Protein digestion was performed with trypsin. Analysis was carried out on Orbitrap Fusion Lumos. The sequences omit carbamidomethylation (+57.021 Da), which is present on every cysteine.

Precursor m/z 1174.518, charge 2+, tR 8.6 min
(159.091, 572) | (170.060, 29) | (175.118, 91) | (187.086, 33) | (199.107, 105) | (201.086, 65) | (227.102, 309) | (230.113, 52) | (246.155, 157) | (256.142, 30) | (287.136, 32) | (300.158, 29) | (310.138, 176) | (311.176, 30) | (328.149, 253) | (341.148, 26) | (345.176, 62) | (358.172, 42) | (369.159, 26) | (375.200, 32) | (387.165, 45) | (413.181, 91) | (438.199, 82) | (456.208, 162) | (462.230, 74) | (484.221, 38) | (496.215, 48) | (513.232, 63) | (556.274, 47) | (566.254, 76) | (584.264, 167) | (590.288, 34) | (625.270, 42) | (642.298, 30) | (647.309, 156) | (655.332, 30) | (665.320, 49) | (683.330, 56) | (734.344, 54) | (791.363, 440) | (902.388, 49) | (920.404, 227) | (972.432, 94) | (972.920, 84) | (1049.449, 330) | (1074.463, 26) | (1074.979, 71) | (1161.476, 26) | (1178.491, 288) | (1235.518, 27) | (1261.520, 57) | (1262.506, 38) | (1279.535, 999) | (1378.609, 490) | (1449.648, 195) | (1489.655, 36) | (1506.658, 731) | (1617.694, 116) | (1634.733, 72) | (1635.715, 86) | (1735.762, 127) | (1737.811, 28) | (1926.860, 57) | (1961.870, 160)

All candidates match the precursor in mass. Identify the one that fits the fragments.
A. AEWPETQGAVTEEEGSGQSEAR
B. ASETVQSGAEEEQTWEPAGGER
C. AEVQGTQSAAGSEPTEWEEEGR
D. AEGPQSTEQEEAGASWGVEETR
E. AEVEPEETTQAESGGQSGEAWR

The answer is A, AEWPETQGAVTEEEGSGQSEAR.

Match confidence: 99%
Labelled peaks: 175.118 = y1, 246.155 = y2, 375.200 = y3, 462.230 = y4, 590.288 = y5, 647.309 = y6, 734.344 = y7, 791.363 = y8, 920.404 = y9, 1049.449 = y10, 1178.491 = y11, 1279.535 = y12, 1378.609 = y13, 1449.648 = y14, 1506.658 = y15, 1634.733 = y16, 1735.762 = y17, 1961.870 = y19, 1074.463 = y20(2+), 201.086 = b2, 387.165 = b3, 484.221 = b4, 358.172 = y3-17, 902.388 = y9-18, 1161.476 = y11-17, 1261.520 = y12-18, 1262.506 = y12-17, 1489.655 = y15-17, 1617.694 = y16-17, 972.432 = y19-18(2+), 972.920 = y19-17(2+), 369.159 = b3-18, 199.107 = internal PE-28, 227.102 = internal PE, 230.113 = internal TQ, 287.136 = internal TQG, 310.138 = internal PET-18, 328.149 = internal PET, 413.181 = internal EWP, 456.208 = internal PETQ, 513.232 = internal PETQG, 584.264 = internal PETQGA, 159.091 = Imm-W